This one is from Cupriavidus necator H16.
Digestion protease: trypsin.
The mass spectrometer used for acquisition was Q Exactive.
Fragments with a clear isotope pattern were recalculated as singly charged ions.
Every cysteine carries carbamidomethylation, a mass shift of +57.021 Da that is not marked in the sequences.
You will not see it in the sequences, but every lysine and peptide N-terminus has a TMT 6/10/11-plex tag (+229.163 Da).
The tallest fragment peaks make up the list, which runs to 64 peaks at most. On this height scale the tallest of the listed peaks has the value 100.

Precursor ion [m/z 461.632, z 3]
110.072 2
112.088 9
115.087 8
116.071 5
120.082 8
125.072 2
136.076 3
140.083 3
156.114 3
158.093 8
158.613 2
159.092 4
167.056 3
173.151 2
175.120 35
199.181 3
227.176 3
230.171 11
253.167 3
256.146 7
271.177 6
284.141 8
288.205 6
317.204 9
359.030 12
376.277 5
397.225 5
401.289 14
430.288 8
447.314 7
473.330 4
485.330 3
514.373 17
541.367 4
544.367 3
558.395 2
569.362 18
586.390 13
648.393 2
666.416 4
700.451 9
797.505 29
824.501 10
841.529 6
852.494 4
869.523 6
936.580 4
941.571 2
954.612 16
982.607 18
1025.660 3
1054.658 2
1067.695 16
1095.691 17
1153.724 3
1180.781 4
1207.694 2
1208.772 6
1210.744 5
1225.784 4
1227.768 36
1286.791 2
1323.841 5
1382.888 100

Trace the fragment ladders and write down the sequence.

Neutral mass 1381.874 Da (precursor m/z 461.632, 3+).

From the C-terminus, the y series, with water plus one proton (19.018) as its origin:
y1 175.120: +156.102 = R
y2 288.205: +113.085 = L/I
y3 401.289: +113.084 = L/I
y4 514.373: +113.084 = L/I
y5 700.451: +186.078 = W
y6 797.505: +97.054 = P
What remains between the final y ion and the whole peptide (MH+)? 585.38 = a gap, not read here

The b series goes from the N-terminus, and its starting value is a proton (1.007):
b1 317.204: +316.197 = S with the terminal +229.16
b2 430.288: +113.084 = L/I
b3 586.390: +156.102 = R
b5 869.523: +283.133 = a mass that would fit P + W
b6 982.607: +113.084 = L/I
b7 1095.691: +113.084 = L/I
b8 1208.772: +113.081 = L/I
MH+ less water exceeds the last b ion by 156.10, corresponding to R

The matching sequence is SLRPWLLLR, which has a calculated mass of 1381.876 Da. Telling L from I takes more than these masses.

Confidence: 0.99
Assignments:
* 112.088 = imm(R-NH3)
* 158.093 = y1-NH3
* 159.092 = imm(W)
* 175.120 = y1
* 199.181 = internal LL-CO
* 227.176 = internal LL
* 230.171 = whole tag
* 256.146 = internal PW-CO
* 271.177 = y2-NH3
* 284.141 = internal PW
* 288.205 = y2
* 317.204 = b1
* 397.225 = internal PWL
* 401.289 = y3
* 430.288 = b2
* 514.373 = y4
* 558.395 = a3
* 569.362 = b3-NH3
* 586.390 = b3
* 666.416 = b4-NH3
* 700.451 = y5
* 797.505 = y6
* 841.529 = a5
* 852.494 = b5-NH3
* 869.523 = b5
* 936.580 = y7-NH3
* 954.612 = a6
* 982.607 = b6
* 1067.695 = a7
* 1095.691 = b7
* 1180.781 = a8
* 1208.772 = b8
* 1382.888 = prec